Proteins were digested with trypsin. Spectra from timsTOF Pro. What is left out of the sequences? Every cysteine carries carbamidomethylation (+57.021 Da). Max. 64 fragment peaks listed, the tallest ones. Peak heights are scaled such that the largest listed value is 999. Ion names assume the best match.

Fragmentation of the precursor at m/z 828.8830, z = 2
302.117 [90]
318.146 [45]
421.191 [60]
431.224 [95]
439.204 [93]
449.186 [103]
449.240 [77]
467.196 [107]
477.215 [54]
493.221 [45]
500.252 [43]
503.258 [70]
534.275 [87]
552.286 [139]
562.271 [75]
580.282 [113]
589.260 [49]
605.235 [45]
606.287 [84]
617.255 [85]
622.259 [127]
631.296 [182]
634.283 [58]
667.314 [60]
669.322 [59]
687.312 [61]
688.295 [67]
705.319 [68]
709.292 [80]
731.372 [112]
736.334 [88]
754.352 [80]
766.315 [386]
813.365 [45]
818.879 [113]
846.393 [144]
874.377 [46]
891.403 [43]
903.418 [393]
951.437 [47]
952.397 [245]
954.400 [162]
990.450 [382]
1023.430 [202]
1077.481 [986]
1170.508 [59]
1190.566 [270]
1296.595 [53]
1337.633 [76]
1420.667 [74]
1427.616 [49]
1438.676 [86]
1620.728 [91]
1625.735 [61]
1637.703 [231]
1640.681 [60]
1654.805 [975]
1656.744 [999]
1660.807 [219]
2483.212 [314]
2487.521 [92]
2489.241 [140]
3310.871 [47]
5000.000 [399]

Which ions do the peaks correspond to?
- 302.117: b3-H2O+
- 439.204: a4+
- 449.186: b4-H2O+
- 449.240: int. STFL
- 467.196: b4+
- 503.258: y4+
- 552.286: a5+
- 562.271: b5-H2O+
- 580.282: b5+
- 667.314: b6+
- 669.322: y12++
- 731.372: y6+
- 736.334: b7-H2O+
- 754.352: b7+
- 846.393: y7+
- 903.418: y8+
- 990.450: y9+
- 1077.481: y10+
- 1190.566: y11+
- 1337.633: y12+
- 1420.667: y13-H2O+
- 1438.676: y13+

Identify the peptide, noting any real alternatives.
MSTFLSSGDVEAQER, 99%